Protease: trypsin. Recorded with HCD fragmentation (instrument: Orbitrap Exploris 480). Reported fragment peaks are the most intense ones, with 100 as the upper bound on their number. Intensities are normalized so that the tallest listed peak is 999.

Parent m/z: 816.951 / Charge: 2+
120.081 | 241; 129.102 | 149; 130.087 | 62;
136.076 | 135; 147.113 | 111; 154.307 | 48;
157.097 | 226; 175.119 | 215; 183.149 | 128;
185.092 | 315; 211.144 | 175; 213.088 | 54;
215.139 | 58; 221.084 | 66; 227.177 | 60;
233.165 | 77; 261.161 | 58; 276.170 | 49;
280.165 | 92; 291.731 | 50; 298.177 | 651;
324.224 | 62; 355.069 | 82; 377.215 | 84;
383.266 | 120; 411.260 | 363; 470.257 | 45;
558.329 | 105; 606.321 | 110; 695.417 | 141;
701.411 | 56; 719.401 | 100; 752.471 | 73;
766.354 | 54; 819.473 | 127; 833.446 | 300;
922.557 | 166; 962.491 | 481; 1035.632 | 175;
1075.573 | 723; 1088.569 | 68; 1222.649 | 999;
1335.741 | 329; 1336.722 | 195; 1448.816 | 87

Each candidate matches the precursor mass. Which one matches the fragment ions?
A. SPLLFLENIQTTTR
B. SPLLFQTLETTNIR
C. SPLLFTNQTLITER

A

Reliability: 99%
Fragment assignments:
- y1 +R, 175.119
- y2 +T, 276.170
- y3 +T, 377.215
- y5 +QT, 606.321
- y6 +I, 719.401
- y7 +N, 833.446
- y8 +E, 962.491
- y9 +L, 1075.573
- y10 +F, 1222.649
- y11 +L, 1335.741
- y12 +L, 1448.816
- b2 +SP, 185.092
- b3 +L, 298.177
- b4 +L, 411.260
- b5 +F, 558.329
- b3-H2O, 280.165
- a2, 157.097
- a4, 383.266
- PL-CO internal, 183.149
- PL internal, 211.144
- LL internal, 227.177
- LF-CO internal, 233.165
- LF internal, 261.161
- Imm-F, 120.081